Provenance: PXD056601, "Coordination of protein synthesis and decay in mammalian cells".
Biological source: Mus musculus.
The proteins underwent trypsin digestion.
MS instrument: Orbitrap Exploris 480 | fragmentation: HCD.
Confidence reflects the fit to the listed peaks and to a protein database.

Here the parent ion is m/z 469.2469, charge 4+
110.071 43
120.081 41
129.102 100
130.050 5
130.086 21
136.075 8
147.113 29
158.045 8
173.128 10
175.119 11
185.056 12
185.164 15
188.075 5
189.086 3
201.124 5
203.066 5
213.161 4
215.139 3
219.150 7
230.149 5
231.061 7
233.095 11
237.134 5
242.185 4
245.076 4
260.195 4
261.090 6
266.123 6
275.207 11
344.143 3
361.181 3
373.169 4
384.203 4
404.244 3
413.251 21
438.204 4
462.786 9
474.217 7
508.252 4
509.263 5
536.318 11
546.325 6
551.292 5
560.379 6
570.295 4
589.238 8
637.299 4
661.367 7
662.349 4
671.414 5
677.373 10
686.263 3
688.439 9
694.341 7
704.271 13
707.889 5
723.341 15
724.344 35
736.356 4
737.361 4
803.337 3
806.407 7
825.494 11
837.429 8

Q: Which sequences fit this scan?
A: N[Deamidated]DTKEDVFVHQTAIKK 0.98

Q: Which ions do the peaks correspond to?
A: H immonium at 110.07 | F immonium at 120.08 | y1-H2O at 129.10 | y1-NH3 at 130.09 | y1 at 147.11 | a2 at 203.07 | y6+++ at 230.15 | b2 at 231.06 | int. VH at 237.13 | int. IK at 242.19 | int. ED at 245.08 | int. HQ at 266.12 | y2 at 275.21 | int. EDV at 344.14 | int. KED at 373.17 | int. FVH at 384.20 | y7-H2O++ at 404.24 | y7++ at 413.25 | y8++ at 462.79 | int. DTKE at 474.22 | y9++ at 536.32 | y5 at 560.38 | b5 at 589.24 | y6-NH3 at 671.41 | b6-H2O at 686.26 | y6 at 688.44 | b6 at 704.27 | y12++ at 707.89 | b7 at 803.34 | y7 at 825.49

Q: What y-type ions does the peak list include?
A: y1, y2, y5, y6, y7, y8, y9 and y12.

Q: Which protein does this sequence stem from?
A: Y-box-binding protein 1 (Ybx1, P62960), residues 76 to 91 (other genes whose proteins hold it: 2).